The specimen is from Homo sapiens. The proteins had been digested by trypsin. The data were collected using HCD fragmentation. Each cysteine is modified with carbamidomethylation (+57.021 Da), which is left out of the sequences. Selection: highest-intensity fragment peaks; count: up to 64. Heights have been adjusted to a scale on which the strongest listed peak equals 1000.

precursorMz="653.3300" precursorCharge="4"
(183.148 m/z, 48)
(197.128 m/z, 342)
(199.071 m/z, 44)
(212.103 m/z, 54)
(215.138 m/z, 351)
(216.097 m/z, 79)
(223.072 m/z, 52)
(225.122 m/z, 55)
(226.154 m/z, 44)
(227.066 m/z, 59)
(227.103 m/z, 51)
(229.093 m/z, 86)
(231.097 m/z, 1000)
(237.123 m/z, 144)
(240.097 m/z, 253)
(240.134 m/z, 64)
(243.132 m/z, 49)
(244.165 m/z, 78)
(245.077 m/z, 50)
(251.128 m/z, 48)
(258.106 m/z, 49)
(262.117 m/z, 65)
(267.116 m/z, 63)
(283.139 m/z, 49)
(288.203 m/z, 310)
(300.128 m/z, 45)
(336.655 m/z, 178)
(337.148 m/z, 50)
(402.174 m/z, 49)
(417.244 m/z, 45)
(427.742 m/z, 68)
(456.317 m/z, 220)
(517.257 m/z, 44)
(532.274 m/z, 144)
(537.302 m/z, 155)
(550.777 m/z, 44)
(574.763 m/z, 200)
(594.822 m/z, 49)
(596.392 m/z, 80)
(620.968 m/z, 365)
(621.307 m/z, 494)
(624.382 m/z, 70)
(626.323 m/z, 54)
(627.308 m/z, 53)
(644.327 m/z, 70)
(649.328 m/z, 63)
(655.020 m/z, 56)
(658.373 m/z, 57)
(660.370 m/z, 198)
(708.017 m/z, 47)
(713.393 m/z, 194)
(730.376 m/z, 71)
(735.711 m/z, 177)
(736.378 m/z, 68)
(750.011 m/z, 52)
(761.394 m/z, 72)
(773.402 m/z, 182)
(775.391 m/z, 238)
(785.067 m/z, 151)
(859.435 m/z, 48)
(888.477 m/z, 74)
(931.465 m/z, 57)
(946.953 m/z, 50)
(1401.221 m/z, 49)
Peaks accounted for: 288.20 y2 +IR | 417.24 y3 +E | 532.27 y4 +D | 660.37 y5 +K | 775.39 y6 +D | 888.48 y7 +L | 537.30 y9^2 +GK | 594.82 y10^2 +D | 735.71 y18^3 | 258.11 b2 +EQ | 240.10 b2-H2O
Plausible peptides:
1. EQFNEFRDLNKDGKLDKDEIR as its M+1 isotope: 0.90
Intensity explained: 22% | Bonds covered: 10 of 20 | From protein: Reticulocalbin-1 (RCN1, Q15293) | Position in protein: 250-270 | Measured neutral mass: 2609.291 Da (M+1 peak) | Residues whose order the peaks leave open: E1-Q2, N4-K11, G13-K14, I20-R21